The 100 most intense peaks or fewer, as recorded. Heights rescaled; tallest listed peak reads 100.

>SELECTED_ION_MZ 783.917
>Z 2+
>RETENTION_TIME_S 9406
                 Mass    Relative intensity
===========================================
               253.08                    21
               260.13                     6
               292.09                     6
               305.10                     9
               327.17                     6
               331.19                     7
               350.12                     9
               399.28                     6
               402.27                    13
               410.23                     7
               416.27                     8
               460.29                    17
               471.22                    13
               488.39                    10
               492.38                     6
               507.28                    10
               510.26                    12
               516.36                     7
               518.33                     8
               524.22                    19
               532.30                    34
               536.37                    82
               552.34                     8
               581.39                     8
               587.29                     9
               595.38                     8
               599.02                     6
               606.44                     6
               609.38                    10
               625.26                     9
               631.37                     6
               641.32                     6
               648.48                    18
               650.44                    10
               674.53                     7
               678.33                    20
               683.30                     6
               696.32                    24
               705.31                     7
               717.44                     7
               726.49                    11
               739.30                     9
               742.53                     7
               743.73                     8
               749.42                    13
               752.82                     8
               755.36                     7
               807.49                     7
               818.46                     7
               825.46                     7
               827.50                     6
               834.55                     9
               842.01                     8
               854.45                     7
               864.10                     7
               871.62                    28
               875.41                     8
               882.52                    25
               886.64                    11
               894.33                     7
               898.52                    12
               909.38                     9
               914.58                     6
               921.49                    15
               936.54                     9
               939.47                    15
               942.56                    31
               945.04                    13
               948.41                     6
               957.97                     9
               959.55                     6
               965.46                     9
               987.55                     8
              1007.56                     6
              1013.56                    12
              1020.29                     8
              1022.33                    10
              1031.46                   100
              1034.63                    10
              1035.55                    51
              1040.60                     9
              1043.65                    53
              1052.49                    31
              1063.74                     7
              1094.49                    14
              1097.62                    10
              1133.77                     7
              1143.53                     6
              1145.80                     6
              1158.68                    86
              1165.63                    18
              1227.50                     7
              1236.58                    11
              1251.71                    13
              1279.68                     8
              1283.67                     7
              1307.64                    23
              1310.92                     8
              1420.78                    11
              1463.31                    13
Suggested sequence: DGVHDTAENLLAALK
Conf.: 0.99
Elemental formula: C67H111N19O24
Theoretical neutral mass: 1565.8049 Da
Bonds covered: 13 of 14
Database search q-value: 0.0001
Precursor neutral mass: 1565.819 Da
Fragment ions:
m/z 260.13: y_2
m/z 331.19: y_3
m/z 402.27: y_4
m/z 524.22: b_5
m/z 625.26: b_6
m/z 648.48: y_12++
m/z 678.33: b_7-H2O
m/z 696.32: b_7
m/z 726.49: y_14++
m/z 742.53: y_7
m/z 807.49: b_8-H2O
m/z 825.46: b_8
m/z 854.45: y_8-NH3
m/z 871.62: y_8
m/z 921.49: b_9-H2O
m/z 939.47: b_9
m/z 942.56: y_9
m/z 1035.55: b_10-NH3
m/z 1043.65: y_10
m/z 1052.49: b_10
m/z 1158.68: y_11
m/z 1165.63: b_11
m/z 1236.58: b_12
m/z 1279.68: a_13
m/z 1307.64: b_13
m/z 1420.78: b_14

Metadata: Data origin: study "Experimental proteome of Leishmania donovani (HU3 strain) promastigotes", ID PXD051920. Sample organism: Leishmania donovani. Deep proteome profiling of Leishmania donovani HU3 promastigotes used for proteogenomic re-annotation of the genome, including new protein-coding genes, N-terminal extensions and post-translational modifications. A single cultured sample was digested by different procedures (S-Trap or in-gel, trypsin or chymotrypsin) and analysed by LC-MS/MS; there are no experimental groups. Conditions of this sample: strain: HU3; material: promastigote cells; time: mid-logarithmic growth phase; medium: RPMI with 10% fetal bovine serum and hemin. The digestion used trypsin. Mass spectrometer: LTQ Orbitrap Velos. Low-resolution MS/MS; allow 0.5 m/z on fragment masses.